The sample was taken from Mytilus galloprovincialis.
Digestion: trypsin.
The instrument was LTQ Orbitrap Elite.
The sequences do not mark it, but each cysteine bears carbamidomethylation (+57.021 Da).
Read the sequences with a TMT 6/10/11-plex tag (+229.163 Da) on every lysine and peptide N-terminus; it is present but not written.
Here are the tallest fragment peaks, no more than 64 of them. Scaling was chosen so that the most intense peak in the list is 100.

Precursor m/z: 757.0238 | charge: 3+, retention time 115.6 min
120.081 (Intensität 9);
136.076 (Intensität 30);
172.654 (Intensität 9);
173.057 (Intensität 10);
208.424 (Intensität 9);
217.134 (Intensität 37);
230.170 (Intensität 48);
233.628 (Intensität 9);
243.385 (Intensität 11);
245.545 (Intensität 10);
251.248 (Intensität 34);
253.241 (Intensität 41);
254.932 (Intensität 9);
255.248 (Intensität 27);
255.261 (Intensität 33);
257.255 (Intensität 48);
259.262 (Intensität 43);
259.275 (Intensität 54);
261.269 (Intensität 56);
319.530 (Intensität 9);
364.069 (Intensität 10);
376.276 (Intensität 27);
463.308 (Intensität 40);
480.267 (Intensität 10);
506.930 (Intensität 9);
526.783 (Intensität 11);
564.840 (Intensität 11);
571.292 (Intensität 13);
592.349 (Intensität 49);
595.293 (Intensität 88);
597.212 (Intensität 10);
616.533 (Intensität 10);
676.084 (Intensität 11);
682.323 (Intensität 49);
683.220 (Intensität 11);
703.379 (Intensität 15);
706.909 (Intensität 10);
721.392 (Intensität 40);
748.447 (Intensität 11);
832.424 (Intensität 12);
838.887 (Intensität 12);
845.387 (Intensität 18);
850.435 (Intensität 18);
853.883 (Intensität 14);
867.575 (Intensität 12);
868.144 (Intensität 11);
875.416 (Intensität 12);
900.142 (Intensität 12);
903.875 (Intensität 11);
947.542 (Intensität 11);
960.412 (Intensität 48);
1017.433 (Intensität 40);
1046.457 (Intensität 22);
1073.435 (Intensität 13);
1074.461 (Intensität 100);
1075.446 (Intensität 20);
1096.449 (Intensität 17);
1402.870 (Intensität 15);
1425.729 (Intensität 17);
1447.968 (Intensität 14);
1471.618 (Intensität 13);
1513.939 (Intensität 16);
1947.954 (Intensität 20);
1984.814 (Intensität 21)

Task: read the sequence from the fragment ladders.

For precursor m/z 757.0238 and charge 3+: neutral mass 2268.050 Da.

Start at 19.018 (water plus a proton) and follow the y series from the C-terminus:
y1 376.276: +357.258 = K(+229.16)
y2 463.308: +87.032 = S
y3 592.349: +129.041 = E
y4 721.392: +129.043 = E
y5 850.435: +129.043 = E
Final y -> MH+: 1418.62 = unidentified residues

The b ladder begins at 1.007 (a proton) and is read from the N-terminus:
b2 480.267: +479.260 = a gap that could be S + Y, after taking off the terminal +229.16
b3 595.293: +115.026 = D
b4 682.323: +87.030 = S
b5 845.387: +163.064 = Y
b6 960.412: +115.025 = D
b7 1017.433: +57.021 = G
b8 1074.461: +57.028 = G

The complement of y 850.435 lies 345.17 from b 1074.461: unidentified residues

Result: <479.260>DSYDGG<345.17>EEESK, incomplete where a mass is shown.

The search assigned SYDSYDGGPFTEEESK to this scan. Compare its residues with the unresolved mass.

- (+229.16)-SY: calculated 479.258, observed 479.260
- PFT: calculated 345.169, observed 345.17
Its calculated mass is 2268.048 Da, and the precursor gives 2268.050.

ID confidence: very high
Ions assigned: b8 at 1074.461; b3 at 595.293; b4 at 682.323; y3 at 592.349; intact tag at 230.170; b6 at 960.412; y4 at 721.392; y2 at 463.308; b7 at 1017.433; imm. Y at 136.076; y1 at 376.276; a8 at 1046.457; b5 at 845.387; y5 at 850.435; y4-H2O at 703.379; y5-H2O at 832.424; b2 at 480.267; imm. F at 120.081